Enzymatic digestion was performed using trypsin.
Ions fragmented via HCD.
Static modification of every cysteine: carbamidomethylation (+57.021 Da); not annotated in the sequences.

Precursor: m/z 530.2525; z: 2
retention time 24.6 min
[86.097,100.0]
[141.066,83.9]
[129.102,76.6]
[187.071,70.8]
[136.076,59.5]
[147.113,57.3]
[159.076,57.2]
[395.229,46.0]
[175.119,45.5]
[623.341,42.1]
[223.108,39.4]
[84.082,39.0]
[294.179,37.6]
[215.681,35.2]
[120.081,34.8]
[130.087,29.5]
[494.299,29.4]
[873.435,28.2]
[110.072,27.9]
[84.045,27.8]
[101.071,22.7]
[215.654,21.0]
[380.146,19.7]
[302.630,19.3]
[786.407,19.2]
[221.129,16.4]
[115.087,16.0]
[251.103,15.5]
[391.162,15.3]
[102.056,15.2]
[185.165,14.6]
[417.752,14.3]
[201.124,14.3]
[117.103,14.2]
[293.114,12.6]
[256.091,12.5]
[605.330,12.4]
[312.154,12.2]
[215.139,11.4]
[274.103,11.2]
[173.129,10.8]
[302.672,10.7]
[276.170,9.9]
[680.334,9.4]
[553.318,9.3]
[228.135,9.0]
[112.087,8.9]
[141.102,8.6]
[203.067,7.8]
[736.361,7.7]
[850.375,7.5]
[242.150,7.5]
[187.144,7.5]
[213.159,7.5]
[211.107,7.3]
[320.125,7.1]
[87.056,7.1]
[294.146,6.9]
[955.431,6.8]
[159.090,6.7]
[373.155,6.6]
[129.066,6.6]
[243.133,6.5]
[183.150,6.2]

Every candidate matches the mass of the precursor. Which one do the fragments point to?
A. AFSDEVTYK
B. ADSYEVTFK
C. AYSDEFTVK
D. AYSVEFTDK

Best fit: B

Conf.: 0.99
Marked peaks: 147.11 [y1], 294.18 [y2], 395.23 [y3], 494.30 [y4], 623.34 [y5], 786.41 [y6], 873.44 [y7], 187.07 [b2], 274.10 [b3], 129.10 [y1-H2O], 130.09 [y1-NH3], 276.17 [y2-H2O], 605.33 [y5-H2O], 256.09 [b3-H2O], 159.08 [a2], 380.15 [internal SYE], 84.05 [imm E-H2O], 84.08 [imm K-NH3], 102.06 [imm E], 120.08 [imm F], 136.08 [imm Y]